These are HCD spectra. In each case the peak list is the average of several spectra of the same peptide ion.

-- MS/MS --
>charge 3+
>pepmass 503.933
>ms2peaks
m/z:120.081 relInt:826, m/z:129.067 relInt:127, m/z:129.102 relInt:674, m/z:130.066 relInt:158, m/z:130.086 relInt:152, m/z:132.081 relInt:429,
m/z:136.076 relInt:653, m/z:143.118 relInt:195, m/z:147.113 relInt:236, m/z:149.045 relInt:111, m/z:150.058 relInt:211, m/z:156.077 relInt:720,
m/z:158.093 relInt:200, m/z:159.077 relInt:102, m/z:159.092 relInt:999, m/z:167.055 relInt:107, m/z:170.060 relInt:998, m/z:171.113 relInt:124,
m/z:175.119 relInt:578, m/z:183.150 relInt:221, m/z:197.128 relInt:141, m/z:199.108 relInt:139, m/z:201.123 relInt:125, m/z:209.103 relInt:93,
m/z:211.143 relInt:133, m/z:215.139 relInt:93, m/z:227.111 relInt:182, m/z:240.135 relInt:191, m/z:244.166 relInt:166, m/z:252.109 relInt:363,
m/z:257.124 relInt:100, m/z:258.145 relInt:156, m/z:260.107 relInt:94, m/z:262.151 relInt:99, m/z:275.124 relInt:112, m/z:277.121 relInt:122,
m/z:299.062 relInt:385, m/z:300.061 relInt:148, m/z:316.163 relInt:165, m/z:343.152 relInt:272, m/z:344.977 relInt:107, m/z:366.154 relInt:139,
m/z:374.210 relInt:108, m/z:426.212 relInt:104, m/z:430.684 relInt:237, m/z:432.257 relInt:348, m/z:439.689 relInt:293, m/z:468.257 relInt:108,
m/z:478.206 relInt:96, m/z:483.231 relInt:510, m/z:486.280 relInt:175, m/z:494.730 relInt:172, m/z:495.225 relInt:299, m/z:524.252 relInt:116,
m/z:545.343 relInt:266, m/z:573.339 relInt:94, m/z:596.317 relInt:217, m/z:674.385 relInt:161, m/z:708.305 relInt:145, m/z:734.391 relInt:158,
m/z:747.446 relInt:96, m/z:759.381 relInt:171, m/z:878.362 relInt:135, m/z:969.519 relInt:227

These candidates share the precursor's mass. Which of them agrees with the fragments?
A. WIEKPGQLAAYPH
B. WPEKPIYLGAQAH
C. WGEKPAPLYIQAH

B.

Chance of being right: 0.99
Fragment matches:
* 136.076 = imm Y
* 156.077 = y1
* 159.092 = imm W
* 209.103 = y2-H2O
* 227.111 = y2
* 257.124 = int GAQ
* 374.210 = int PIY
* 426.212 = y4
* 483.231 = y5
* 524.252 = b4-NH3
* 596.317 = y6
* 734.391 = b6-NH3
* 759.381 = y7
* 969.519 = y9